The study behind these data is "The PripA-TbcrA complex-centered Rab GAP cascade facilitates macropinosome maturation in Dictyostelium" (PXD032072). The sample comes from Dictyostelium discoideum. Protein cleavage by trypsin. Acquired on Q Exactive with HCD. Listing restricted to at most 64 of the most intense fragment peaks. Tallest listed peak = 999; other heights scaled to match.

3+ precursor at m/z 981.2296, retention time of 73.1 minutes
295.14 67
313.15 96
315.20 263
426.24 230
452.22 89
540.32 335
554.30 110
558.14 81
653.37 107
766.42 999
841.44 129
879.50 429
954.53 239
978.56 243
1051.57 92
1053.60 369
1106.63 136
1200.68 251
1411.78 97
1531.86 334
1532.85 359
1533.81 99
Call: NAIKLEDGLVFPIPTNIQVIPEPQPAK
ID confidence: fairly confident, 90%
Mods: none; Elemental formula: C136H221N33O39; Monoisotopic mass: 2940.6324 Da; Precursor mass error: +11.7 ppm; Intensity explained: 86%; Bonds covered: 11 of 26; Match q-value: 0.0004; Source protein: Ras-related protein Rab-7a (rab7A, P36411); Residues: 173-199; Neutral mass: 2940.667 Da
Matched peaks: 315.20: y3 +PAK, 540.32: y5 +PQ, 766.42: y7 +PE, 879.50: y8 +I, 978.56: y9 +V, 1106.63: y10 +Q, 1531.86: y14, 841.44: b8, 954.53: b9 +L, 1053.60: b10 +V, 1200.68: b11 +F, 426.24: y4-NH3, 295.14: internal PTN-H2O, 313.15: internal PTN, 452.22: internal PEPQ, 554.30: internal PTNIQ, 653.37: internal PTNIQV